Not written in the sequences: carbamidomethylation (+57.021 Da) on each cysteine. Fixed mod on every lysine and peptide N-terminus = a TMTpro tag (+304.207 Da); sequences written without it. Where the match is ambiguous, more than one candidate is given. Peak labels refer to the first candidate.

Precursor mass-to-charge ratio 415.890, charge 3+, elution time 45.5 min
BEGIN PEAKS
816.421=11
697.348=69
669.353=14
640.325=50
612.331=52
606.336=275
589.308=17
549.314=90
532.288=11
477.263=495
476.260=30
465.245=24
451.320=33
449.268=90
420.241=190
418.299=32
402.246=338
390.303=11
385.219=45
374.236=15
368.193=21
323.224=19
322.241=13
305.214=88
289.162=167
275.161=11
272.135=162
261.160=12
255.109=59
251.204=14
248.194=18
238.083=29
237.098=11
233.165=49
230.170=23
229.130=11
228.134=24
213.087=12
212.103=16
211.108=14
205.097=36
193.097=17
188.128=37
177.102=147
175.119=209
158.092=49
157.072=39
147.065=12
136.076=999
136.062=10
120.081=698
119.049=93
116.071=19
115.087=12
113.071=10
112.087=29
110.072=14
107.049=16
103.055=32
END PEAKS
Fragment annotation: 175.119 (y1 +R), 289.162 (y2 +N), 402.246 (y3 +I), 549.314 (y4 +F), 275.161 (y4++), 606.336 (y5 +G), 420.241 (b1 +N(+0.98)), 477.263 (b2 +G), 640.325 (b3 +Y), 697.348 (b4 +G), 158.092 (y1-NH3), 272.135 (y2-NH3), 385.219 (y3-NH3), 532.288 (y4-NH3), 589.308 (y5-NH3), 449.268 (a2), 612.331 (a3), 669.353 (a4), 177.102 (int GF-CO), 205.097 (int GF), 228.134 (int IN), 233.165 (int FI-CO), 261.160 (int FI), 112.087 (R-NH3 immonium), 120.081 (F immonium), 136.076 (Y immonium), 305.214 (cleaved tag)
Interpretation: N(+0.98)GYGFINR - 99%
Elemental formula: C50[13C]7H85N13[15N]2O16 | Monoisotopic mass: 1244.6474 Da | Matched intensity: 86% | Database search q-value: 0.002 | Precursor neutral mass: 1244.648 Da

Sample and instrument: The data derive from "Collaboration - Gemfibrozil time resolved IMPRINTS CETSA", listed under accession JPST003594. In terms of species, the sample is from Homo sapiens. Sample conditions: strain: PC3; fraction: 8. The protein sample was treated with trypsin for digestion. Run on Q Exactive, fragmented with HCD.